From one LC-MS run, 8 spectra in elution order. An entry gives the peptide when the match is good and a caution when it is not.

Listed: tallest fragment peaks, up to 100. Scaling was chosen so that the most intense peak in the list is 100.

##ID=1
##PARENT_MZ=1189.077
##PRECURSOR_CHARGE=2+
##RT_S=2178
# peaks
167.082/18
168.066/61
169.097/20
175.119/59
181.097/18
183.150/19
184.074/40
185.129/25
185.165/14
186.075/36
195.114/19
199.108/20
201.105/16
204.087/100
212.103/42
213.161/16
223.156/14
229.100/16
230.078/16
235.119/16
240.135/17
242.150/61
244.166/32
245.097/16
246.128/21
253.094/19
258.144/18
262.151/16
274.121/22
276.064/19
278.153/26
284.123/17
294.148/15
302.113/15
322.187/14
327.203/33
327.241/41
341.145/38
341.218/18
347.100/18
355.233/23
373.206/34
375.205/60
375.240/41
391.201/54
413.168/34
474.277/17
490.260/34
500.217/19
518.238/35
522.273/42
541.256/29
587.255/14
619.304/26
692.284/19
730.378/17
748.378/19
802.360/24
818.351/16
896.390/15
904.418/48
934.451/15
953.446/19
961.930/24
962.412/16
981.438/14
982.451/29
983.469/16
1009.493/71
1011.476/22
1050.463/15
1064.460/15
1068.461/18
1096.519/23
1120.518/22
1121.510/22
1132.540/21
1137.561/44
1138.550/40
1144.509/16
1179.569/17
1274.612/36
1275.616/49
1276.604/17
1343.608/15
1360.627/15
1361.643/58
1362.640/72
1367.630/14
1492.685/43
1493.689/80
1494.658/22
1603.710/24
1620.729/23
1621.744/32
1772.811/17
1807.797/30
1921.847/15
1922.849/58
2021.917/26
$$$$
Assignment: IAGIVDWQ[+0.9840]MSHQGSFVEDLSR picked at isotope +1
Confidence: probable, 85%
Modifications: deamidation on Q8 | Observed mass: 2376.139 Da (M+1 peak)
Assigned peaks: y1 175.119; b2 185.129; b3 242.150; y2 262.151; a4 327.241; int AGIV 341.218; b4 355.233; y3 375.240; y4 490.260; y5 619.304; y14-H2O++ 802.360; y15++ 904.418; y8-H2O 934.451; y16++ 961.930; y9 1009.493; y19++ 1096.519; y10-NH3 1120.518; y10 1137.561; p-H2O++ 1179.569; y11 1274.612; y11 13C 1275.616; y12-H2O 1343.608; y12 1361.643; y12 13C 1362.640; b12 1367.630; y13 1492.685; b14-H2O 1493.689; b14-NH3 1494.658; y14-H2O 1603.710; y14 1621.744; y15 1807.797; y16 1922.849; y17 2021.917

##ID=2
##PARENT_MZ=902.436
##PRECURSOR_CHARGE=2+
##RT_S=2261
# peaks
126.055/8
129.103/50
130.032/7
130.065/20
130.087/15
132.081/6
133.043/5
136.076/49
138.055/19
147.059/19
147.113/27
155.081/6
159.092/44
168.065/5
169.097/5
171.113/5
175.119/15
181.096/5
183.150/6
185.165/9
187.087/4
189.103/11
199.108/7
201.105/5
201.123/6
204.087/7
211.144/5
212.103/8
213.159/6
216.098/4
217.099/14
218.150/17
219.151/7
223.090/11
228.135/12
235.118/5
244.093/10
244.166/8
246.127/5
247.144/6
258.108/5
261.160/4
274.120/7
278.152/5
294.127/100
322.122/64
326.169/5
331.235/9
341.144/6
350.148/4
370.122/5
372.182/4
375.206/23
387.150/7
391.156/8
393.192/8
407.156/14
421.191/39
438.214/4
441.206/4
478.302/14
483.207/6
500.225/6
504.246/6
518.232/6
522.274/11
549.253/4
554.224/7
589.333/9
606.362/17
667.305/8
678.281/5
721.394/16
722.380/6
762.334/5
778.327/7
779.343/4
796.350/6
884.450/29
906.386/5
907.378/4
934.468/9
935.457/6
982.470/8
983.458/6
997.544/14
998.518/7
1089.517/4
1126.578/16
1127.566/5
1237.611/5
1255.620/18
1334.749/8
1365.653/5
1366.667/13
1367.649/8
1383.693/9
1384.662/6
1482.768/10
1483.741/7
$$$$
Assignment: C[+71.0371]FVQEEIYDQFIAK
Confidence: likely, 70%
Observed mass: 1802.857 Da
Assigned peaks: y1-H2O 129.103; y1-NH3 130.087; Imm-Y 136.076; a1 147.059; y1 147.113; y2-NH3 201.123; int DQ-CO 216.098; y2 218.150; int FV-CO 219.151; int VQ 228.135; int DQ 244.093; int FV 247.144; int QE 258.108; int FI 261.160; a2 294.127; b2 322.122; y3 331.235; int FVQ 375.206; int QEE 387.150; a3 393.192; int YDQ 407.156; b3 421.191; y4 478.302; int FVQE 504.246; b4 549.253; int YDQF 554.224; y5-NH3 589.333; y5 606.362; y6 721.394; y7 884.450; y8 997.544; y9 1126.578; y10-H2O 1237.611; y10 1255.620; y11-NH3 1366.667; y11 1383.693

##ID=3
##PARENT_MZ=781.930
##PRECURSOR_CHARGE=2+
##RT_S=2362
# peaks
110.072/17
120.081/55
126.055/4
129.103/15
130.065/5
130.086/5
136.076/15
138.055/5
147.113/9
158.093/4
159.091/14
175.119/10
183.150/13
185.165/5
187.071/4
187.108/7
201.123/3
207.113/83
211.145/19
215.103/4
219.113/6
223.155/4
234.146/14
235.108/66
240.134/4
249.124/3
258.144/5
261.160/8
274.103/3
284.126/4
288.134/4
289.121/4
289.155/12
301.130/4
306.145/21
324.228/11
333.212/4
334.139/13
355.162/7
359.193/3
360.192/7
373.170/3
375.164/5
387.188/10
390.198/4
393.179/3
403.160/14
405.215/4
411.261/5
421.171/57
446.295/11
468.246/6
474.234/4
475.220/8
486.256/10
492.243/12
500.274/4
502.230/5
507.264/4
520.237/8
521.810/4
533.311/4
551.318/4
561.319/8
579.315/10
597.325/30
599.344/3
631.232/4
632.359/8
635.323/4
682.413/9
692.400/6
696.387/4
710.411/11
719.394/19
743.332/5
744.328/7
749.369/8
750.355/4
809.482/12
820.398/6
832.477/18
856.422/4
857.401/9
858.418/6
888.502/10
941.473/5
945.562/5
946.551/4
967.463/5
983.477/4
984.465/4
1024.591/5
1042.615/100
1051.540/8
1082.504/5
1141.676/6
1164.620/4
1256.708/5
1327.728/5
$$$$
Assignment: SFADVPLLSADLVSK picked at isotope +1
Confidence: confident, 99%
Modifications: none | Observed mass: 1561.845 Da (M+1 peak)
Assigned peaks: Imm-F 120.081; y1-H2O 129.103; y1-NH3 130.086; y1 147.113; int PL-CO 183.150; int AD 187.071; int VS 187.108; int LS 201.123; a2 207.113; int PL 211.145; int DV 215.103; int FA 219.113; y2 234.146; b2 235.108; int SAD 274.103; b3-H2O 288.134; b3 306.145; int PLL 324.228; y3 333.212; int FAD 334.139; int LSAD 387.188; a4 393.179; b4-H2O 403.160; int PLLS 411.261; b4 421.171; y4 446.295; a5 492.243; b5-H2O 502.230; b5 520.237; y10++ 521.810; y5 561.319; int PLLSAD 597.325; y6 632.359; y7 719.394; y8 832.477; y9 945.562; y10-H2O 1024.591; y10 1042.615; y11 1141.676; y12 1256.708; y13 1327.728

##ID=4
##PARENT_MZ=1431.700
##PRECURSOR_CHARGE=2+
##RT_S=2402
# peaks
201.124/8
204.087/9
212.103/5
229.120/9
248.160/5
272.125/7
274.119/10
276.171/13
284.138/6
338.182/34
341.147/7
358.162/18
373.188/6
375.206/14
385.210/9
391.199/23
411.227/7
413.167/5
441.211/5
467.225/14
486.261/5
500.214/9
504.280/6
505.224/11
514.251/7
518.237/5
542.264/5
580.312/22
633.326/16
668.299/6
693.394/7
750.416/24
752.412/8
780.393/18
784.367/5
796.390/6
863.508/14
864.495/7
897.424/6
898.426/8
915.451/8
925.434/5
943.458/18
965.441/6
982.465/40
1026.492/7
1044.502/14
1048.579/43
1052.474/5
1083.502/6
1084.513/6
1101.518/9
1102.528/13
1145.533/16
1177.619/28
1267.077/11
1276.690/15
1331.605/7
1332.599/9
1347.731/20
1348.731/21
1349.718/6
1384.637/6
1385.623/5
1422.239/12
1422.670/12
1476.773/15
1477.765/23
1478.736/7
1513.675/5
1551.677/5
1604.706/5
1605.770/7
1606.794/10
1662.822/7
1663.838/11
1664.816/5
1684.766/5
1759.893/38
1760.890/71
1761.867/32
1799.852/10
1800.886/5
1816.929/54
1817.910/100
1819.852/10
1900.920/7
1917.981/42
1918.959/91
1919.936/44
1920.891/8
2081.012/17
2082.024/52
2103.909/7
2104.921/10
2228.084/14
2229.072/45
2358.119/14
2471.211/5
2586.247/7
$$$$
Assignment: FKDLEFYTGPGEEAVEGQLGILEYR picked at isotope +2
Confidence: confident, 99%
Modifications: none | Observed mass: 2861.385 Da (M+2 peak)
Assigned peaks: int GPG 212.103; b2 276.171; y2 338.182; int GPGE 341.147; int DLE 358.162; b3-H2O 373.188; b3 391.199; int PGEE 413.167; y3 467.225; b4 504.280; y4 580.312; b5 633.326; y5 693.394; y6 750.416; b6 780.393; y7 863.508; b7-H2O 925.434; b7 943.458; b8-H2O 1026.492; b8 1044.502; y9 1048.579; b9-H2O 1083.502; b20++ 1084.513; b9 1101.518; b9 13C 1102.528; y10 1177.619; y11 1276.690; y12 1347.731; y12 13C 1348.731; b12 1384.637; y13 1476.773; y13 13C 1477.765; b13 1513.675; y15 1662.822; y15 13C 1663.838; y16 1759.893; y16 13C 1760.890; y17 1816.929; y18-NH3 1900.920; y18 1917.981; y19 2081.012; y19 13C 2082.024; y20 2228.084; y20 13C 2229.072

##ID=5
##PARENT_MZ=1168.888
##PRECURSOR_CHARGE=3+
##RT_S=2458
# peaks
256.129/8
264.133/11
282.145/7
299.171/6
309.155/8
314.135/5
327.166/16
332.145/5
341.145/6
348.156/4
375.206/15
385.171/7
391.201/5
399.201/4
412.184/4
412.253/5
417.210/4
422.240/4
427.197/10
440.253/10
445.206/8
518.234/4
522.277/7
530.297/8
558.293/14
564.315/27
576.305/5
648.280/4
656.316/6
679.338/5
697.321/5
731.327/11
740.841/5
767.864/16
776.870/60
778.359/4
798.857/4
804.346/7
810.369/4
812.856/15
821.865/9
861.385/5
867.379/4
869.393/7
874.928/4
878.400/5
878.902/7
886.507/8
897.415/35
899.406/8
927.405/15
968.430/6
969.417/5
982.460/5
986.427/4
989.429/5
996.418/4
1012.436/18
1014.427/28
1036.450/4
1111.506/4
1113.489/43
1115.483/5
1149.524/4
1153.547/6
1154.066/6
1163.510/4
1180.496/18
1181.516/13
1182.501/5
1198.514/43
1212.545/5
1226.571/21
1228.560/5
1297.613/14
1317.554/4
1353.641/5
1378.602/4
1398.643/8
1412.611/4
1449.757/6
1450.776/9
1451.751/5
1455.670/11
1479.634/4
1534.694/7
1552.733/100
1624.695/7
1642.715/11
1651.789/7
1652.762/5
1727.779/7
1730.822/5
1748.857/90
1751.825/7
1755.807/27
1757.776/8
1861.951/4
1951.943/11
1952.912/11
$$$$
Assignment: TETAWSNHSPSPPSYIPVPGTALTDSMDFLER picked at isotope +1
Confidence: confident, 99%
Modifications: none | Observed mass: 3503.642 Da (M+1 peak)
Assigned peaks: int PGT 256.129; int PSP-H2O 264.133; int PSP 282.145; b3-H2O 314.135; int PGTA 327.166; b3 332.145; int PSY 348.156; b4-H2O 385.171; int PGTAL 440.253; int PPSY 445.206; int PPSYI 558.293; y4 564.315; b12++ 648.280; y5 679.338; b14-H2O++ 731.327; y14-H2O++ 767.864; y14++ 776.870; y6 810.369; b15-H2O++ 812.856; b15++ 821.865; b16-H2O++ 869.393; y16++ 874.928; b16++ 878.400; b16++ 13C 878.902; y7 897.415; a8 899.406; b8 927.405; a9 986.427; b9-H2O 996.418; y8 1012.436; b9 1014.427; y9 1113.489; b11-H2O 1180.496; b11 1198.514; y10 1226.571; y11 1297.613; y12 1398.643; y13 1455.670; b14 1479.634; y14-H2O 1534.694; y14 1552.733; b15-H2O 1624.695; b15 1642.715; y15 1651.789; y16-H2O 1730.822; y16 1748.857; b16 1755.807; y17 1861.951; b18 1951.943

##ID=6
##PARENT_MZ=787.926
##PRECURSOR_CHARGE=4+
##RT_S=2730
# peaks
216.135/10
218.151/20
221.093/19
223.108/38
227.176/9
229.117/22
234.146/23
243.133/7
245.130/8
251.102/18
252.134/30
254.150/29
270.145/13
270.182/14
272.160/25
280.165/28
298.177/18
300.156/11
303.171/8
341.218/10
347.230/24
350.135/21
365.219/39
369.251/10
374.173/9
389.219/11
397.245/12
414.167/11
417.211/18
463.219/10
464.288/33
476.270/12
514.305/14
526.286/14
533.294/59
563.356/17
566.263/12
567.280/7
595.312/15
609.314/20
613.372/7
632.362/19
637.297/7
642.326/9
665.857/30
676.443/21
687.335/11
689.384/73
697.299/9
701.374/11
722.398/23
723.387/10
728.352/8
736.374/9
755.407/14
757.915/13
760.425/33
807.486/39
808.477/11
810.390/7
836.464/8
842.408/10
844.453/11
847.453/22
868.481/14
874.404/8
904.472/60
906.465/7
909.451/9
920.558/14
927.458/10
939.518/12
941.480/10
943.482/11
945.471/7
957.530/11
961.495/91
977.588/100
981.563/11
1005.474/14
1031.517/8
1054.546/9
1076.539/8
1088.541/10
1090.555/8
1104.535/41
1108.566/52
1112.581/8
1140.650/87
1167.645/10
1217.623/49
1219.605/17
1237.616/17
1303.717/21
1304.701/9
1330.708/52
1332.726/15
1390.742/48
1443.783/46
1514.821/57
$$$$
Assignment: YGELLYEHVLLLAPTVVEFGGSAGVGELSK picked at isotope +1
Confidence: confident, 99%
Modifications: none | Observed mass: 3147.675 Da (M+1 peak)
Assigned peaks: y2-H2O 216.135; b2 221.093; int LL 227.176; int VE 229.117; y2 234.146; int EL 243.133; int APT-H2O 252.134; int APT 270.145; int PTV-H2O 280.165; int PTV 298.177; int GEL 300.156; y3 347.230; b3 350.135; int PTVV 397.245; b4 463.219; y4 476.270; int PTVVE 526.286; y5 533.294; b10++ 609.314; y6 632.362; b11++ 665.857; y7 689.384; b12++ 722.398; b13++ 757.915; y8 760.425; y9 847.453; y10 904.472; y11-H2O 943.482; y11 961.495; b8 1005.474; a9 1076.539; y12-H2O 1090.555; b9 1104.535; y12 1108.566; b10 1217.623; y13-H2O 1219.605; y13 1237.616; b11 1330.708; b12 1443.783; b13 1514.821

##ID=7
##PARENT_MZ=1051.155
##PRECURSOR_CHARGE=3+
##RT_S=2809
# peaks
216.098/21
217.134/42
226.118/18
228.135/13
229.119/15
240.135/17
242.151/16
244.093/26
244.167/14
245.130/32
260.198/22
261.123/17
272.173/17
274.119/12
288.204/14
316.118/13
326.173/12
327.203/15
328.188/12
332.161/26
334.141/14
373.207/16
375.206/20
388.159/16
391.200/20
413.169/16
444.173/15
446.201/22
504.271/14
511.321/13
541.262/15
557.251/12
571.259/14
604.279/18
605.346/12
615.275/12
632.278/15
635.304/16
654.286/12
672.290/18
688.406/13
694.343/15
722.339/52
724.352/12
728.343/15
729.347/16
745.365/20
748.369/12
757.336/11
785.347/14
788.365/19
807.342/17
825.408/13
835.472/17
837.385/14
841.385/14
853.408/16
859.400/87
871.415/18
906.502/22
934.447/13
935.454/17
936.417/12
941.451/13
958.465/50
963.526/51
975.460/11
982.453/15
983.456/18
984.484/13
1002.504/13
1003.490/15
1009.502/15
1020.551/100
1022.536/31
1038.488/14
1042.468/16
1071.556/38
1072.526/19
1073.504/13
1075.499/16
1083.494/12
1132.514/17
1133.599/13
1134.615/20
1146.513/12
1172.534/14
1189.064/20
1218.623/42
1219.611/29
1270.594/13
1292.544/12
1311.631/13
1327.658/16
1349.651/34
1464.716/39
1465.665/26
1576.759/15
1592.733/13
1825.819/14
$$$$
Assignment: AAPFSNWLDGAAEDLQDMFIVHSMDEIK picked at isotope +1
Confidence: likely, 65%
Alternatives: AAPFSN[+0.9840]WLDGAAEDLQDMFIVHSMDEIK [unlikely, 30%]
Observed mass: 3150.443 Da (M+1 peak)
Assigned peaks for the first candidate: b3 240.135; int DGA 244.093; y2 260.198; int PFS 332.161; int SNW 388.159; int PFSN 446.201; y4 504.271; b6-NH3 571.259; y5 635.304; y6 722.339; int PFSNWL 745.365; b7-NH3 757.336; y13-NH3++ 788.365; y7-H2O 841.385; y14++ 853.408; y7 859.400; y8-NH3 941.451; y8 958.465; y16++ 975.460; b10-NH3 1042.468; y9 1071.556; y20++ 1132.514; y21++ 1189.064; y10 1218.623; y11 1349.651; y13 1592.733

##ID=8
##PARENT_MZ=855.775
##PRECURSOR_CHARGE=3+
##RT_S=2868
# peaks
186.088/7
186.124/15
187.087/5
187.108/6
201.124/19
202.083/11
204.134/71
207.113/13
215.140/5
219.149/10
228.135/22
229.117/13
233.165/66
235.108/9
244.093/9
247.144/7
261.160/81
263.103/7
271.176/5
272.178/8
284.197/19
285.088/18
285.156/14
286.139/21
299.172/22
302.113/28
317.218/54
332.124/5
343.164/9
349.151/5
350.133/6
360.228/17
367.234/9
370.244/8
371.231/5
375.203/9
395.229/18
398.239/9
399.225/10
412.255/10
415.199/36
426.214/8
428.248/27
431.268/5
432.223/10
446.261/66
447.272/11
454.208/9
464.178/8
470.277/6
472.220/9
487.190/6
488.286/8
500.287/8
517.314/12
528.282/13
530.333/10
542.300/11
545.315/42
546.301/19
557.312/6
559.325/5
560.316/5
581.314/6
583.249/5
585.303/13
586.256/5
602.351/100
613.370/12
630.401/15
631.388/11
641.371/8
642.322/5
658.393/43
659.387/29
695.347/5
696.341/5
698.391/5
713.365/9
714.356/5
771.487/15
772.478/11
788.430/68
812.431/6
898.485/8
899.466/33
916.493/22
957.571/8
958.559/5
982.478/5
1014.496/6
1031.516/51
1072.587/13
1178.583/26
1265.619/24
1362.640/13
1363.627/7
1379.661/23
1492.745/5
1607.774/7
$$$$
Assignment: IFVQGIIWDINSFDQWGVELGK picked at isotope +1
Confidence: probable, 90%
Modifications: none | Observed mass: 2564.303 Da (M+1 peak)
Assigned peaks: int QG 186.088; y2-H2O 186.124; y2-NH3 187.108; int DI-CO 201.124; int NS 202.083; y2 204.134; int SF-CO 207.113; int FV-CO 219.149; int VQ 228.135; int DI 229.117; a2 233.165; int SF 235.108; int DQ 244.093; int FV 247.144; b2 261.160; int FD 263.103; int GII 284.197; int VQG 285.156; int GVE 286.139; int QGI 299.172; int WD 302.113; y3 317.218; int SFD-H2O 332.124; int DIN 343.164; int NSF 349.151; int SFD 350.133; b3 360.228; int FVQ 375.203; int VQGI 398.239; int GVEL 399.225; int QGII 412.255; int IWD 415.199; y4-H2O 428.248; int FVQG 432.223; y4 446.261; int NSFD 464.178; b4-H2O 470.277; int WGVE 472.220; int DQWG 487.190; b4 488.286; a5 517.314; b5-NH3 528.282; b5 545.315; y6 602.351; a6 630.401; b6-NH3 641.371; b6 658.393; y7 788.430; y8-H2O 898.485; y8-NH3 899.466; y8 916.493; y9-NH3 1014.496; y9 1031.516; b9 1072.587; y10 1178.583; y11 1265.619; y12-NH3 1362.640; y12 1379.661; y13 1492.745; y14 1607.774

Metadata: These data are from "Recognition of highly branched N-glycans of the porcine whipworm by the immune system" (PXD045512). The sample was taken from Trichuris suis. The study characterises N-glycans of the porcine whipworm Trichuris suis and tests their recognition by lectins, C-reactive protein and infected pig sera using a natural glycan microarray. The deposited LC-MS/MS run is a proteomic identification of a selected SDS-PAGE gel band from worm material. The protein sample was treated with trypsin for digestion. Acquisition was done on Q Exactive.